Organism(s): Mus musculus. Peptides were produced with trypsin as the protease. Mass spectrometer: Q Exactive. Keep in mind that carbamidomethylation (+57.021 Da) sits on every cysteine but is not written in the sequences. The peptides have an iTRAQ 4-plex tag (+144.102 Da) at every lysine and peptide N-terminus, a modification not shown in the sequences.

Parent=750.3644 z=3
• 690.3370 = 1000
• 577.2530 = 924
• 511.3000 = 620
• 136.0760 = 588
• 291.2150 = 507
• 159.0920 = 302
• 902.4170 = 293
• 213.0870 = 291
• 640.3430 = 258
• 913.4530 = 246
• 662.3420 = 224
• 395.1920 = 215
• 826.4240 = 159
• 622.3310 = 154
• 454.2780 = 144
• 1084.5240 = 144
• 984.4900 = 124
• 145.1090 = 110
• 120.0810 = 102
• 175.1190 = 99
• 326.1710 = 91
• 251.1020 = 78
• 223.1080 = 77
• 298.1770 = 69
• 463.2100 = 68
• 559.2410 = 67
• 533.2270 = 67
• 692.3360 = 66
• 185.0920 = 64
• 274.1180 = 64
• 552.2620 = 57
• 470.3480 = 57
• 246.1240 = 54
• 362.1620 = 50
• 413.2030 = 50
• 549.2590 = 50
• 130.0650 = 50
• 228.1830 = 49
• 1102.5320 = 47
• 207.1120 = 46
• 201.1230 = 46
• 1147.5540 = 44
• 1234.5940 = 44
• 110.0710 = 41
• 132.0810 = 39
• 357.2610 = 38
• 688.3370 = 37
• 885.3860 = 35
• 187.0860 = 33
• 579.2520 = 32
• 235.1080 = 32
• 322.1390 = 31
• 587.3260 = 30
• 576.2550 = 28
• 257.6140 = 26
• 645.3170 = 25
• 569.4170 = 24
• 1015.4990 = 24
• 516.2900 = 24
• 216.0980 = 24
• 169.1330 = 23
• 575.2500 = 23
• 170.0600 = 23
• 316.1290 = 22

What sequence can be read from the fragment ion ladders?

Precursor at m/z 750.3644 and 3+, hence neutral mass 2248.071 Da.

y series, reading in from the C-terminus, initial value water plus a proton (19.018):
y1 291.2150: +272.1972 = K(+144.10)
y2 454.2780: +163.0630 = Y
y3 511.3000: +57.0220 = G
y4 640.3430: +129.0430 = E
y5 826.4240: +186.0810 = W
y6 913.4530: +87.0290 = S
y7 984.4900: +71.0370 = A
y8 1147.5540: +163.0640 = Y
y9 1234.5940: +87.0400 = S
What is left from the last y ion to MH+: 1014.48 = a stretch that the mass alone does not identify

b ladder as read from the N-terminus, with a proton (1.007) as the base:
b2 362.1620: +361.1547 = a gap, perhaps C(+57.02) + G, after taking off the terminal +144.10
b3 463.2100: +101.0480 = T
b4 577.2530: +114.0430 = N
b5 690.3370: +113.0840 = L/I
b7 902.4170: +212.0800 = a gap, perhaps D + P
b8 1015.4990: +113.0820 = L/I
b9 1102.5320: +87.0330 = S

Reading, N- to C-terminus: <gap 361.1547>TNL<gap 212.0800>LSYASWEGYK (unresolved stretches are given as masses). Read L as L or I.

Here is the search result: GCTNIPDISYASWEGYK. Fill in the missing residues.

(+144.10)-GC(+57.02) weighs 361.154, for the gap of 361.1547.
PD weighs 212.080, for the gap of 212.0800.
Peptide mass: 2248.071 Da (calculated).

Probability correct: 99%
Ions assigned: 690.3370 = b5 | 577.2530 = b4 | 511.3000 = y3 | 136.0760 = Y immonium | 291.2150 = y1 | 159.0920 = W immonium | 902.4170 = b7 | 213.0870 = int(PD) | 640.3430 = y4 | 913.4530 = y6 | 662.3420 = a5 | 826.4240 = y5 | 622.3310 = y4-18 | 454.2780 = y2 | 1084.5240 = b9-18 | 984.4900 = y7 | 145.1090 = cleaved tag | 326.1710 = int(IPD) | 251.1020 = int(SY) | 223.1080 = int(SY-28) | 463.2100 = b3 | 559.2410 = b4-18 | 185.0920 = int(PD-28) | 274.1180 = int(SW) | 246.1240 = int(SW-28) | 362.1620 = b2 | 413.2030 = int(PDIS) | 549.2590 = a4 | 1102.5320 = b9 | 207.1120 = int(YA-28) | 201.1230 = int(IS) | 1147.5540 = y8 | 1234.5940 = y9 | 885.3860 = b7-17 | 235.1080 = int(YA) | 322.1390 = int(SYA) | 1015.4990 = b8 | 216.0980 = int(TN) | 316.1290 = int(WE)